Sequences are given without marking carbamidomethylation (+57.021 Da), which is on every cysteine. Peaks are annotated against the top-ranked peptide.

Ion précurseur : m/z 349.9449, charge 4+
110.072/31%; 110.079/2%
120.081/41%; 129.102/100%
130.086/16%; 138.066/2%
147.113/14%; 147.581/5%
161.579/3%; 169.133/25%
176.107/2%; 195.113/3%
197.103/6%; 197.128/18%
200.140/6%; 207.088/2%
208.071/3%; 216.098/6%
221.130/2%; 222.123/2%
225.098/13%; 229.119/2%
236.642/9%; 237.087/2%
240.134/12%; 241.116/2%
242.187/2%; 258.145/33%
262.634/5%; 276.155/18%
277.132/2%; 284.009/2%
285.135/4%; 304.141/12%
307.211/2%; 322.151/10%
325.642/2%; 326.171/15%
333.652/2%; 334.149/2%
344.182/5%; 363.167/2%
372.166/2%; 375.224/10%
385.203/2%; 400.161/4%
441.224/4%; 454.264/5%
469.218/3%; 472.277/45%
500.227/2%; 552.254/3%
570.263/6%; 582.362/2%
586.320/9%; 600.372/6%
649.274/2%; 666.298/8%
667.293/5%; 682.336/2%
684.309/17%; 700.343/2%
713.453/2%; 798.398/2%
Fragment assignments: 147.113 (y(1)+ +K), 276.155 (y(2)+ +E), 375.224 (y(3)+ +V), 472.277 (y(4)+ +P), 236.642 (y(4)++), 600.372 (y(5)+ +K), 713.453 (y(6)+ +I), 322.151 (b(3)+ +PSH), 161.579 (b(3)++), 469.218 (b(4)+ +F), 570.263 (b(5)+ +T), 684.309 (b(6)+ +N), 129.102 (y(1)-H2O+), 130.086 (y(1)-NH3+), 258.145 (y(2)-H2O+), 454.264 (y(4)-H2O+), 582.362 (y(5)-H2O+), 304.141 (b(3)-H2O+), 552.254 (b(5)-H2O+), 666.298 (b(6)-H2O+), 333.652 (b(6)-H2O++), 334.149 (b(6)-NH3++), 441.224 (a(4)+), 169.133 (int PV-CO), 197.103 (int SH-CO), 197.128 (int PV), 207.088 (int SH-H2O), 216.098 (int TN), 225.098 (int SH), 229.119 (int VE), 242.187 (int IK), 285.135 (int HF), 326.171 (int PVE), 363.167 (int FTN), 372.166 (int SHF), 500.227 (int HFTN), 110.072 (H immonium), 120.081 (F immonium)
Interpretation: PSHFTNIKPVEK
Posterior probability: 99%
Also possible: none
Modified residues: none; Elemental formula: C64H101N17O18; Calculated mass: 1395.7510 Da; Explained intensity: 85%; Bond coverage: 9 of 11; Species: Homo sapiens; Precursor neutral mass: 1395.750 Da

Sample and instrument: Source organism: Homo sapiens. Digestion of the proteins employed trypsin. Note that fragmentation was by HCD.